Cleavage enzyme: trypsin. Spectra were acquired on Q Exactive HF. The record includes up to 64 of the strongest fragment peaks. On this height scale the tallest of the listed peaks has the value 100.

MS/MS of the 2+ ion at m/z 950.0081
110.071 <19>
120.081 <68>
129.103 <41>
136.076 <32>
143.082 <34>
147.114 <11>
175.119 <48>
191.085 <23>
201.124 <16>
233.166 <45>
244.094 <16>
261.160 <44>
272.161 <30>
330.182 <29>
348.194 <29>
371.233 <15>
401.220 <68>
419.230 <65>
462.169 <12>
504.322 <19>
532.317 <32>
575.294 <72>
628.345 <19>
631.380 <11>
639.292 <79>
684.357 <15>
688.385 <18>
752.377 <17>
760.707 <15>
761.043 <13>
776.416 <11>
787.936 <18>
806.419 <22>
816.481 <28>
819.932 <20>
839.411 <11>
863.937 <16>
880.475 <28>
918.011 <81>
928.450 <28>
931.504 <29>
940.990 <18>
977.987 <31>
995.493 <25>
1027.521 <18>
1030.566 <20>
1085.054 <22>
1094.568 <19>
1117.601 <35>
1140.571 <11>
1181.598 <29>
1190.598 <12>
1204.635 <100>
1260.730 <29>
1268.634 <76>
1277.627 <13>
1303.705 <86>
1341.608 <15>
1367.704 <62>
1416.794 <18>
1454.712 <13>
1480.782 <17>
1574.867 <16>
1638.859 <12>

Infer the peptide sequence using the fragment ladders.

The precursor is at m/z 950.0081, its charge is 2+, and its neutral mass is 1898.002 Da.

In the y series, reading runs from the C-terminus and begins at water plus a proton (19.018):
y1 175.119: +156.101 = R
y? 639.292: +464.173 = a gap of unknown composition
y? 752.377: +113.085 = L/I
y? 880.475: +128.098 = K
y? 995.493: +115.018 = D
y? 1094.568: +99.075 = V
y? 1181.598: +87.030 = S
y? 1268.634: +87.036 = S
y? 1367.704: +99.070 = V
y? 1480.782: +113.078 = L/I
y? 1638.859: +158.077 = perhaps A + S, or G + T (order unknown)
Intact peptide (MH+) less the final y ion: 260.15 = perhaps F + L/I (order unknown)

The b series is read from the N-terminus and starts from a proton (1.007):
b2 261.160: +260.153 = perhaps F + L/I (order unknown)
b3 348.194: +87.034 = S
b4 419.230: +71.036 = A
b5 532.317: +113.087 = L/I
b6 631.380: +99.063 = V
b? 1260.730: +629.350 = a gap of unknown composition

From these steps alone: [260.153]SALVSSVDKL[464.173]R. L = Leu or Ile.

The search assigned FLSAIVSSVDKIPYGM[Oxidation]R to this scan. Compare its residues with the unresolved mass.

FL accounts for the 260.153 gap (calc. 260.152).
PYGM[Oxidation] accounts for the 464.173 gap (calc. 464.173).
Calculated mass 1897.997 Da; observed 1898.002 Da.

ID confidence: 0.99
Peaks accounted for:
1204.635  y(11)-CH4SO
1303.705  y(12)-CH4SO
918.011  precursor-CH4SO++
639.292  y(5)
1268.634  y(11)
575.294  y(5)-CH4SO
120.081  immonium F
401.220  b(4)-H2O
419.230  b(4)
1367.704  y(12)
175.119  y(1)
233.166  a(2)
261.160  b(2)
1117.601  y(10)-CH4SO
532.317  b(5)
136.076  immonium Y
272.161  internal-LSA
348.194  b(3)
1181.598  y(10)
931.504  y(8)-CH4SO
1260.730  b(12)
330.182  b(3)-H2O
880.475  y(7)
816.481  y(7)-CH4SO
995.493  y(8)
819.932  y(15)++
1030.566  y(9)-CH4SO
1094.568  y(9)
504.322  a(5)
787.936  y(15)-CH4SO++
1416.794  y(13)-CH4SO
1480.782  y(13)
752.377  y(6)
201.124  internal-LS
1574.867  y(15)-CH4SO
684.357  y(12)++
1638.859  y(15)
631.380  b(6)
776.416  y(14)++